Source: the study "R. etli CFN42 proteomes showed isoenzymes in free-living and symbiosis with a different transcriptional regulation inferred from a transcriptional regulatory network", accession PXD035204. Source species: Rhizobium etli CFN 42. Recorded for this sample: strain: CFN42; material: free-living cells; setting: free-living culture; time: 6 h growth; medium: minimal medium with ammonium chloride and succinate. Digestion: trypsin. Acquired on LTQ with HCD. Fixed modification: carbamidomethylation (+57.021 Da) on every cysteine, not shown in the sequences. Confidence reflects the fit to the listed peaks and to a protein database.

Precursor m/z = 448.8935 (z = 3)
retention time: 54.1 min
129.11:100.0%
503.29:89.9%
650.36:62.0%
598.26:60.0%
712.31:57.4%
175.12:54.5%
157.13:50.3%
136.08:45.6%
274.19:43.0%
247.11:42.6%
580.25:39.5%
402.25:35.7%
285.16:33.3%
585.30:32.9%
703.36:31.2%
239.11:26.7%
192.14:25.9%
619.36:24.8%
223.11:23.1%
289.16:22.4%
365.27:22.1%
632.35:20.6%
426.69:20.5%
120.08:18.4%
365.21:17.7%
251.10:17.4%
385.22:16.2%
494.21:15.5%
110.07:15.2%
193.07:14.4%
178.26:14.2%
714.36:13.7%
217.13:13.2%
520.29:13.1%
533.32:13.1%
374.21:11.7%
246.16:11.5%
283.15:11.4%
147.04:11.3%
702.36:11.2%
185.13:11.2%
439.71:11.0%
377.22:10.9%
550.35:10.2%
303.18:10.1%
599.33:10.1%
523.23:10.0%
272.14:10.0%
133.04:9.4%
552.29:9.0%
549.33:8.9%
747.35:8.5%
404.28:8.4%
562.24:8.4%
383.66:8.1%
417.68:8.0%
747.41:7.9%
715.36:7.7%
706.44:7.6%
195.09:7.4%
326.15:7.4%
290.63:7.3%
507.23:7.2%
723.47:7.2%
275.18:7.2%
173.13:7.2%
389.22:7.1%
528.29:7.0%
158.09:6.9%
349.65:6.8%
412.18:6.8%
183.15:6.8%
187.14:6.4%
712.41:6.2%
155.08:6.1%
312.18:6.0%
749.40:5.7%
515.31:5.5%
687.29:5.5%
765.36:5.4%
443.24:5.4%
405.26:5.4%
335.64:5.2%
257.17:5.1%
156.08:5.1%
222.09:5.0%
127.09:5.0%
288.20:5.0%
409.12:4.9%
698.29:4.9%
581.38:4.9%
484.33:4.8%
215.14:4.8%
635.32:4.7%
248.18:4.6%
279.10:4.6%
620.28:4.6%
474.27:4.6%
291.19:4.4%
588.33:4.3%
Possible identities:
  THSAGSGPFTLNR - 0.99
Calculated monoisotopic mass: 1343.6582 Da
Precursor mass error: +0.3 ppm
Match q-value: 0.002
Protein match: Dipeptide ABC transporter, substrate-binding protein (dppAch2, Q2K8J2)
Location: 196-208
Protein's organism: Rhizobium etli
Observed mass: 1343.659 Da
Order taken from the database: T1-H2, A4-G7
Explained peaks:
imm H 110.07
imm F 120.08
y_1-NH3 158.09
y_1 175.12
b_2 239.11
y_2-NH3 272.14
y_2 289.16
b_7-H2O++ 290.63
b_3 326.15
y_6-H2O++ 365.21
y_6++ 374.21
y_3-NH3 385.22
y_3 402.25
y_4 503.29
b_6-H2O 523.23
b_7-H2O 580.25
b_7 598.26
y_5-H2O 632.35
y_5 650.36
y_6 747.41